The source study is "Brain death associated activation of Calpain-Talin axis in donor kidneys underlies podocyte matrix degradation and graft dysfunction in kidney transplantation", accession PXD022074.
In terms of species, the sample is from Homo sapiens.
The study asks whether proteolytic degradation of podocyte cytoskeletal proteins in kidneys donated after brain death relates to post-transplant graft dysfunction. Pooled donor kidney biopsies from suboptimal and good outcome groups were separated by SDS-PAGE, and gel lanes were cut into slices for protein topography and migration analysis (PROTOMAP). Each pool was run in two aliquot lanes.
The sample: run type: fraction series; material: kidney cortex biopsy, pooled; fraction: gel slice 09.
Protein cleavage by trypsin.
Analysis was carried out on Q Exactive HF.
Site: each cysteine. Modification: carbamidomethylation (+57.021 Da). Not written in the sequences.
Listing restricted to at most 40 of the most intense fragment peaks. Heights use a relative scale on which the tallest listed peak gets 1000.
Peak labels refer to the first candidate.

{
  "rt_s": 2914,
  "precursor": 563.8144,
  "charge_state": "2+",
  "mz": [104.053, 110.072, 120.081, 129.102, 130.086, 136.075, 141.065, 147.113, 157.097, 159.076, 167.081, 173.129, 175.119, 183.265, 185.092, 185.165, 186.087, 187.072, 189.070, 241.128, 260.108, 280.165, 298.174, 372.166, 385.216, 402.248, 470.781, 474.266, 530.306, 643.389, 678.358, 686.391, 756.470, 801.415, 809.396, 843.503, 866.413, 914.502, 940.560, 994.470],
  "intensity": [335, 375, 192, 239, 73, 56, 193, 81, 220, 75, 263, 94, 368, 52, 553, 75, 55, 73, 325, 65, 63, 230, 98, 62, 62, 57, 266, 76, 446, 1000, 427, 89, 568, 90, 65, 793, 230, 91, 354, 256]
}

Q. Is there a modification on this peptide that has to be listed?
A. Nope.

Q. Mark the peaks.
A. internal-PS-CO 157.097; a2 159.076; internal-PS-H2O 167.081; y1 175.119; internal-PS 185.092; b2 187.072; internal-PSI-H2O 280.165; internal-PSI 298.174; y3-NH3 385.216; y3 402.248; y8++ 470.781; y4 530.306; y5 643.389; y6 756.470; y7 843.503; y8 940.560

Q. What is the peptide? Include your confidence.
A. ADPSILQNLR (very high)
Likely also present: MGAGMGFGLER, 2+, precursor 563.26. Ions: b2 189.070; b3 260.108; y4 474.266; y6 678.358; y7 809.396